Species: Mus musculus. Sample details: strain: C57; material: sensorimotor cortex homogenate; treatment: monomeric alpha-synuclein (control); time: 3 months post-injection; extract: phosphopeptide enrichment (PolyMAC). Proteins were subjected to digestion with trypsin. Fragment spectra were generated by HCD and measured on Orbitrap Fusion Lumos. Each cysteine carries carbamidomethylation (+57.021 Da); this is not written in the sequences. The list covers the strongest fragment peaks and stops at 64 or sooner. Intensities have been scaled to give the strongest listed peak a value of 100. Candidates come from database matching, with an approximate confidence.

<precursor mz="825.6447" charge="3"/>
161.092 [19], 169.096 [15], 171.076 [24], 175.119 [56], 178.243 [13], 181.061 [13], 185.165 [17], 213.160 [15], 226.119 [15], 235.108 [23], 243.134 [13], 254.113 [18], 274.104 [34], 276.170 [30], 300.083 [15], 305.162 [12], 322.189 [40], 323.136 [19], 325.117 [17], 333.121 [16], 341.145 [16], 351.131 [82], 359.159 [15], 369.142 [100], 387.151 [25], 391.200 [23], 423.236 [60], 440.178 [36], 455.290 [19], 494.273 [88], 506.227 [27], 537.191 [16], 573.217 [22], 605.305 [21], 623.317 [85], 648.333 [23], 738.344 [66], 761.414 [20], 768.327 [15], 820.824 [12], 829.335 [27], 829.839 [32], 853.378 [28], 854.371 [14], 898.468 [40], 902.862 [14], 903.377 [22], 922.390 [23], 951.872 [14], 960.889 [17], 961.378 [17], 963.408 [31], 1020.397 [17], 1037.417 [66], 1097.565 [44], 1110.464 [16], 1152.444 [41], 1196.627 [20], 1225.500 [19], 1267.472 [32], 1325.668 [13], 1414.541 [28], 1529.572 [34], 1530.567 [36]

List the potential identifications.
[Gln->pyro-Glu]-QSTSADFKDFDDDS[Phospho]DDEATFR
How sure: 0.99

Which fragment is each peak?
| m/z | ion |
|---|---|
| 171.08 | a2 |
| 175.12 | y1 |
| 181.06 | b2-H2O |
| 274.10 | internal-SAD |
| 276.17 | internal-FK |
| 305.16 | y2-NH3 |
| 322.19 | y2 |
| 359.16 | a4 |
| 369.14 | b4-H2O |
| 387.15 | b4 |
| 391.20 | internal-DFK |
| 423.24 | y3 |
| 440.18 | b5-H2O |
| 494.27 | y4 |
| 506.23 | internal-DFKD |
| 573.22 | b6 |
| 605.31 | y5-H2O |
| 623.32 | y5 |
| 738.34 | y6 |
| 829.34 | y14-H3PO4^2 |
| 829.84 | y14-H3PO4^2 13C |
| 853.38 | y7 |
| 922.39 | y8-H3PO4 |
| 963.41 | b9 |
| 1037.42 | y9-H3PO4 |
| 1152.44 | y10-H3PO4 |
| 1225.50 | b11 |
| 1267.47 | y11-H3PO4 |
| 1414.54 | y12-H3PO4 |
| 1529.57 | y13-H3PO4 |
| 1530.57 | y13-H3PO4 13C |